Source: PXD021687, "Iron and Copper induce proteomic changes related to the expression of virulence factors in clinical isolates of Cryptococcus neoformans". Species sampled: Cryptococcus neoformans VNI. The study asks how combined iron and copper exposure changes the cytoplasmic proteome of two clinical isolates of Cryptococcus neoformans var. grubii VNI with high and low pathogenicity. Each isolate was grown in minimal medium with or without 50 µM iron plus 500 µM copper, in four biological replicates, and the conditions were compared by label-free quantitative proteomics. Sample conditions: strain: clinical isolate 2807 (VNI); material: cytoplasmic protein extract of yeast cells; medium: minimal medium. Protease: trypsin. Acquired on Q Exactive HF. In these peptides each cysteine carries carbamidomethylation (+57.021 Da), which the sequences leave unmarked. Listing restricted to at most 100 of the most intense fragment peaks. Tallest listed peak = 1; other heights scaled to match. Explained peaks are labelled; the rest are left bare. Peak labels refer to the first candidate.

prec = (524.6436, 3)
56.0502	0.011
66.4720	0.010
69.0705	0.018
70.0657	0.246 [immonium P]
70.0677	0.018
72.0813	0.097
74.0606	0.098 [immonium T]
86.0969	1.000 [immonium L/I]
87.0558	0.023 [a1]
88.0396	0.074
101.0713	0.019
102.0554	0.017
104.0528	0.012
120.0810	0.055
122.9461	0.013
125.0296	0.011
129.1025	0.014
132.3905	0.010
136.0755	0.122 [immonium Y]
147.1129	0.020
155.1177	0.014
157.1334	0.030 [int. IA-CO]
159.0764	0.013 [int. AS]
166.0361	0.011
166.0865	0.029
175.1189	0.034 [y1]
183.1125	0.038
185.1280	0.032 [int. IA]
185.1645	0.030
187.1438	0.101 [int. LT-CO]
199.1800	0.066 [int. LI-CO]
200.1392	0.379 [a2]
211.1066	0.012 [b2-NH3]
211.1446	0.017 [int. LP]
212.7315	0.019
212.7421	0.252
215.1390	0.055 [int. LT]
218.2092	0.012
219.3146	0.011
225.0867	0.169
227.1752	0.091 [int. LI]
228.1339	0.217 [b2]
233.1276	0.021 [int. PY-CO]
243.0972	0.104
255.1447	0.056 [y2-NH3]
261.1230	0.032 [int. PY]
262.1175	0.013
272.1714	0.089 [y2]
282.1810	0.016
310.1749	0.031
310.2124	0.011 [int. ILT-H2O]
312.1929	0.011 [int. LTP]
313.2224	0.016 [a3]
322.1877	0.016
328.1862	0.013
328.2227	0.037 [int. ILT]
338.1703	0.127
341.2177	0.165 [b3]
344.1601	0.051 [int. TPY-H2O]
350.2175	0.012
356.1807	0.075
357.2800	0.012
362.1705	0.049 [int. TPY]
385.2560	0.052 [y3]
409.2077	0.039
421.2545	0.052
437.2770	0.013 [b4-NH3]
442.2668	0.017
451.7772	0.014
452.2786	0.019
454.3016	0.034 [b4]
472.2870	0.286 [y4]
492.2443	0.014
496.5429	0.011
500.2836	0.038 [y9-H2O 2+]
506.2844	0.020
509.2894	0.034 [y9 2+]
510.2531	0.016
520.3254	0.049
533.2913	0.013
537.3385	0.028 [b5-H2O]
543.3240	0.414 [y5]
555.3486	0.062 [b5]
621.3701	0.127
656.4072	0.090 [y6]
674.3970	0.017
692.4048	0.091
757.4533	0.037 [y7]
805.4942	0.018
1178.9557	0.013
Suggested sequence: NLILTPYTIASLPR
ID confidence: very high
Elemental formula: C73H122N18O20
Calculated mass: 1570.9083 Da
Mass error: +0.4 ppm
Cleavages seen: 11 of 13
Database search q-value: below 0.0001
Order taken from the database: N1-L2, P6-Y7